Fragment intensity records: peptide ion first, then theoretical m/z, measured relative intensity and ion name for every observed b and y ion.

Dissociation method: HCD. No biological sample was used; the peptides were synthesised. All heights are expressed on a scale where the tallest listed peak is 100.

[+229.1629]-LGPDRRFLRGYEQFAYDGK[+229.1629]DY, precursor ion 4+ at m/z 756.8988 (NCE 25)
805.080,100 y17 3+
612.355,67 b4
772.069,33 b17 3+
711.387,17 y4

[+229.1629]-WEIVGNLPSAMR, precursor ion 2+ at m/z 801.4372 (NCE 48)
175.119,100 y1
545.292,100 b2
416.250,49 b1
658.376,38 b3
561.281,19 y5
814.466,16 b5
757.445,15 b4
928.509,15 b6
306.159,11 y2
377.197,9 y3
845.430,6 y8
674.365,5 y6
944.498,4 y9
464.229,3 y4
1057.582,3 y10
1186.625,2 y11
788.408,1 y7
1041.593,1 b7

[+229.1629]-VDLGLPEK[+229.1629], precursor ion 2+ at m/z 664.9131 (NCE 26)
602.371,100 y3
444.266,79 b2
727.455,54 b5
329.239,36 b1
376.276,34 y1
885.561,26 y6
557.350,24 b3
614.371,24 b4
772.477,21 y5
1000.588,16 y7
715.455,8 y4
953.551,8 b7
505.318,2 y2

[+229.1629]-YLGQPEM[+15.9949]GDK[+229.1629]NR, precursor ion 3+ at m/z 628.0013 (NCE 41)
691.398,100 b4
393.234,72 b1
563.339,64 b3
323.714,62 y3 2+
506.318,42 b2
175.119,35 y1
409.738,20 y5 2+
646.420,19 y3
917.493,13 b6
818.468,9 y5
289.162,8 y2
381.227,7 y4 2+
745.385,7 y11 2+
483.255,3 y6 2+
596.303,3 y8 2+
660.332,2 y9 2+
761.447,2 y4
854.442,2 b11 2+
1191.599,2 y8
688.843,1 y10 2+
1236.577,1 b9

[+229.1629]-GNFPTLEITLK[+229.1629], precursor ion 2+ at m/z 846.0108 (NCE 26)
548.303,100 b3
1143.719,78 y8
376.276,60 y1
590.407,39 y3
988.530,30 b7
401.235,29 b2
703.492,29 y4
489.360,26 y2
832.534,24 y5
1101.614,23 b8
859.488,19 b6
1315.746,19 b10
746.403,11 b5
1202.662,11 b9
1290.787,11 y9
287.192,10 b1
945.618,10 y6
1404.830,6 y10
572.363,5 y8 2+
645.897,5 y9 2+
1046.666,5 y7
645.356,3 b4

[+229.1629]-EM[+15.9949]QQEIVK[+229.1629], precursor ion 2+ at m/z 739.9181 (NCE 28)
376.276,100 y1
359.213,44 b1
475.344,44 y2
588.428,32 y3
1103.560,21 b7
717.471,20 y4
891.408,17 b5
1004.492,16 b6
506.248,13 b2
762.365,12 b4
845.529,12 y5
634.307,10 b3
1120.623,10 y7
560.815,3 y7 2+

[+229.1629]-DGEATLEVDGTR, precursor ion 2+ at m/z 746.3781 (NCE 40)
333.188,100 y3
175.119,37 y1
703.346,30 b5
531.261,23 b3
602.298,19 b4
945.473,19 b7
345.197,18 b1
1147.559,15 y11
816.430,14 b6
547.283,10 y5
961.495,7 y9
1159.568,6 b9
402.219,5 b2
448.215,4 y4
676.326,4 y6
789.410,4 y7
276.167,3 y2
890.458,3 y8
1044.541,2 b8
1090.537,1 y10

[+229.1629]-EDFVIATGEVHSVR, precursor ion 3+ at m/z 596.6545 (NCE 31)
597.347,100 y5
720.377,59 b4
621.308,35 b3
783.411,20 y7
884.458,19 y8
955.496,18 y9
833.461,17 b5
498.278,16 y4
175.119,11 y1
442.733,10 y8 2+
474.240,9 b2
361.219,8 y3
904.498,7 b6
478.251,6 y9 2+
249.643,5 y4 2+
392.209,5 y7 2+
726.389,5 y6
299.177,4 y5 2+
1068.580,4 y10
534.793,3 y10 2+
584.328,2 y11 2+
1191.609,2 b9
274.187,1 y2
363.698,1 y6 2+
714.372,1 b11 2+
1005.545,1 b7

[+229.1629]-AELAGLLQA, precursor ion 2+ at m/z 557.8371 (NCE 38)
671.393,100 b5
784.477,69 b6
614.371,15 b4
543.334,13 b3
430.250,11 b2
897.561,11 b7
218.114,9 y2
301.207,4 b1
331.198,1 y3

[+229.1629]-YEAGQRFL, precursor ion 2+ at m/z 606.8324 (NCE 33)
467.751,100 b6 2+
522.276,43 b2
691.389,33 y6
593.313,32 b3
541.285,27 b7 2+
279.170,24 y2
393.234,21 b1
650.335,18 b4
820.431,18 y7
778.393,15 b5
620.352,8 y5
132.102,5 y1
435.271,4 y3
563.330,2 y4

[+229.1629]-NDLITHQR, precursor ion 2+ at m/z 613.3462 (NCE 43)
459.240,100 b2
572.324,62 b3
175.119,49 y1
685.408,45 b4
767.452,44 y6
786.456,36 b5
344.213,18 b1
541.284,16 y4
440.236,15 y3
303.178,14 y2
654.368,11 y5
882.479,9 y7
923.515,7 b6
526.290,6 b7 2+
462.261,5 b6 2+